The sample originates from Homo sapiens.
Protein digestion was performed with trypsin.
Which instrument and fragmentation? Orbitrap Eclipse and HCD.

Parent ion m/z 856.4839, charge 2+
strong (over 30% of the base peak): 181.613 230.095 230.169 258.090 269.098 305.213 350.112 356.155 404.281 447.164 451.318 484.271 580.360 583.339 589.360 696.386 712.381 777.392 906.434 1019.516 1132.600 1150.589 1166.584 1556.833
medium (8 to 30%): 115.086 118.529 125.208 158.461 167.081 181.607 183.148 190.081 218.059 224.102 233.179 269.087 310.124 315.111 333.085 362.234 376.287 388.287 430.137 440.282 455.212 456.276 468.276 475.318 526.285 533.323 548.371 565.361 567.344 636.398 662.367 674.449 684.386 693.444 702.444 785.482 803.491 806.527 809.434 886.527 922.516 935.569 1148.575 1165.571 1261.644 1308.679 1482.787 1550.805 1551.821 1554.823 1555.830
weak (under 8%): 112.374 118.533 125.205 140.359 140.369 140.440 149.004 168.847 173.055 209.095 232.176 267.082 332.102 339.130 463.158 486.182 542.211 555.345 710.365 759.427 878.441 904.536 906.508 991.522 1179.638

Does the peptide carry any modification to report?
Yes, this peptide carries a TMTpro tag on the N-terminus and a TMTpro tag on K9.

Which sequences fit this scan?
(+304.21)-VEEDELLEK(+304.21), 99%

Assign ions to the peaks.
305.213 is whole tag; 376.287 is a1; 404.281 is b1; 451.318 is y1; 533.323 is b2; 580.360 is y2; 662.367 is b3; 693.444 is y3; 777.392 is b4; 806.527 is y4; 878.441 is a5; 906.434 is b5; 935.569 is y5; 991.522 is a6; 1019.516 is b6; 1132.600 is b7; 1179.638 is y7; 1261.644 is b8; 1308.679 is y8

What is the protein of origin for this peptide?
Bromodomain and PHD finger-containing protein 3 (BRPF3, Q9ULD4), residues 877 to 885.

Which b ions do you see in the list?
b1, b2, b3, b4, b5, b6, b7 and b8.